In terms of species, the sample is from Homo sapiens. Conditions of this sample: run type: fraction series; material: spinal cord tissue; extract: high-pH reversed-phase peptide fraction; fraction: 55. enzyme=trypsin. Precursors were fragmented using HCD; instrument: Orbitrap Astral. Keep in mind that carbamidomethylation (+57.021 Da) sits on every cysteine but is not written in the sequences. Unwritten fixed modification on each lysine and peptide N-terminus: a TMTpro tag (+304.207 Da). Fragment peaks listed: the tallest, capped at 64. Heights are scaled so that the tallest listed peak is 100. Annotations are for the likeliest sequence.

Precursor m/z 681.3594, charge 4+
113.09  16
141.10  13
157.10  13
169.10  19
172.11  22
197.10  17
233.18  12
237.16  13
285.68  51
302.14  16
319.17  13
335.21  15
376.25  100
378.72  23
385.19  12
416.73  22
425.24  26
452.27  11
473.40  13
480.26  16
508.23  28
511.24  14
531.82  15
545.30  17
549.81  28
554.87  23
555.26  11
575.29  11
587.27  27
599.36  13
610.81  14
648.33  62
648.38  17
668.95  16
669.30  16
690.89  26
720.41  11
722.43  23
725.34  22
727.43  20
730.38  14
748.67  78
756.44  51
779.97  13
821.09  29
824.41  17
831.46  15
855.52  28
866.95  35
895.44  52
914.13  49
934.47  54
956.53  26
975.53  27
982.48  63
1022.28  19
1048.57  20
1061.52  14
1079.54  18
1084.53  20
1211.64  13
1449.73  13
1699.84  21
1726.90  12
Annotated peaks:
319.17  y3 +GSR
725.34  y6 +CFV
895.44  y8 +LG
982.48  y9 +S
1079.54  y10 +P
1699.84  y16
934.47  y18++ +PA
376.25  b1 +A
756.44  b4 +PPW
855.52  b5 +V
1211.64  b9
302.14  y3-NH3
1061.52  y10-H2O
480.26  int PPWV
Peptide matches:
1. APPWVPAMGFTLAPSLGCFVGSR, 90%
Molecular formula: C120[13C]7H193N29[15N]2O31S2
Calculated monoisotopic mass: 2721.4096 Da
Error: -0.4 ppm
Intensity explained: 31%
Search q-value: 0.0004
Protein: Translocator protein (TSPO, P30536)
Location: 2-24
Organism: Homo sapiens